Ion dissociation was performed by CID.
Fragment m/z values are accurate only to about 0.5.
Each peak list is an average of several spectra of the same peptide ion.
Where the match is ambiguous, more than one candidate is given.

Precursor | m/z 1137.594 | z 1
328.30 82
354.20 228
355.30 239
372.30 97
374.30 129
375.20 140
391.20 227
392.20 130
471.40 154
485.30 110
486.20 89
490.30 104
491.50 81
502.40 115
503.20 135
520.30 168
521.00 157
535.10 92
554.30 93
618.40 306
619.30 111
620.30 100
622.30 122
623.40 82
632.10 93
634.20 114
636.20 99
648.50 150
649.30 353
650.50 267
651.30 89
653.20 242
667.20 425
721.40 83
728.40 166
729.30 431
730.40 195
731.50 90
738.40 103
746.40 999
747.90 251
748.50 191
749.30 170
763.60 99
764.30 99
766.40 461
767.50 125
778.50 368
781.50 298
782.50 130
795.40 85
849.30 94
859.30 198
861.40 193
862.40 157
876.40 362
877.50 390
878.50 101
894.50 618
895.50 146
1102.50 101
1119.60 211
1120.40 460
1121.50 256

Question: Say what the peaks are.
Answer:
m/z 372.30: y3 +QPK
m/z 618.40: y5 +FV
m/z 746.40: y6 +Q
m/z 861.40: y7 +D
m/z 520.30: b4
m/z 667.20: b5 +F
m/z 766.40: b6 +V
m/z 894.50: b7 +Q
m/z 354.20: y3-H2O
m/z 729.30: y6-NH3
m/z 649.30: b5-H2O
m/z 876.40: b7-H2O
m/z 738.40: a6
m/z 1119.60: precursor-H2O
m/z 619.30: y5 isotope
m/z 730.40: y6-NH3 isotope
m/z 767.50: b6 isotope
m/z 895.50: b7 isotope

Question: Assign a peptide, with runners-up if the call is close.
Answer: YIDQFVQPK
How sure: 0.99
Alternative assignments: none found

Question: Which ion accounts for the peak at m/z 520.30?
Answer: The m/z 520.30 peak is b4, meaning the first 4 residues (YIDQ), charge 1+.

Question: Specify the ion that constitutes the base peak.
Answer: At m/z 746.40 the ion is y6, which denotes the last 6 residues (QFVQPK), charge 1+.